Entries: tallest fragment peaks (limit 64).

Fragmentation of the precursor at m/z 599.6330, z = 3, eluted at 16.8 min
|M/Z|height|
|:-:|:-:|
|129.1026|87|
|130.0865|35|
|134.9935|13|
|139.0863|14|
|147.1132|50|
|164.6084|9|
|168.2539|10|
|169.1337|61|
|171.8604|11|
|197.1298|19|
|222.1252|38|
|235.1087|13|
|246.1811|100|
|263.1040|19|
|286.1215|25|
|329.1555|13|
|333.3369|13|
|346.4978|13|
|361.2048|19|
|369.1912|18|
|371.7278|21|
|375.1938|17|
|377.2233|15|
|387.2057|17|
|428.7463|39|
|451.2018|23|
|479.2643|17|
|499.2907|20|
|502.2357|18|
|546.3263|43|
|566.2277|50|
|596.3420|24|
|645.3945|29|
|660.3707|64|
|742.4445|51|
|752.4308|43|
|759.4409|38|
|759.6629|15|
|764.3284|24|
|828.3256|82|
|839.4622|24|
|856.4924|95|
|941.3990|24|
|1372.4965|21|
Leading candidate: (fo)-M(ox)KFDFDLNPVGKDVK (tentative); else (fo)-M(ox)KFDFDNLPVGKDVK (speculative)
Labelled peaks, taking the likeliest candidate:
147.1132 → y1+
246.1811 → y2+
361.2048 → y3+
546.3263 → y5+
645.3945 → y6+
742.4445 → y7+
371.7278 → y7++
856.4924 → y8+
428.7463 → y8++
451.2018 → b3+
566.2277 → b4+
828.3256 → b6+
941.3990 → b7+
129.1026 → y1-H2O+
130.0865 → y1-NH3+
839.4622 → y8-NH3+
286.1215 → b2-H2O+
387.2057 → b3-CH4SO+
764.3284 → b6-CH4SO+
169.1337 → int PV-CO
197.1298 → int PV
235.1087 → int FD-CO
263.1040 → int FD
596.3420 → int PVGKDV

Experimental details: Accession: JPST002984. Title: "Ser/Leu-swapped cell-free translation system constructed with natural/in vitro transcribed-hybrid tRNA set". The sample: organism: none (cell-free translation system, Escherichia coli components); material: cell-free translation products (peptides). For digestion, trypsin was used. Fragment spectra were generated by HCD and measured on Q Exactive.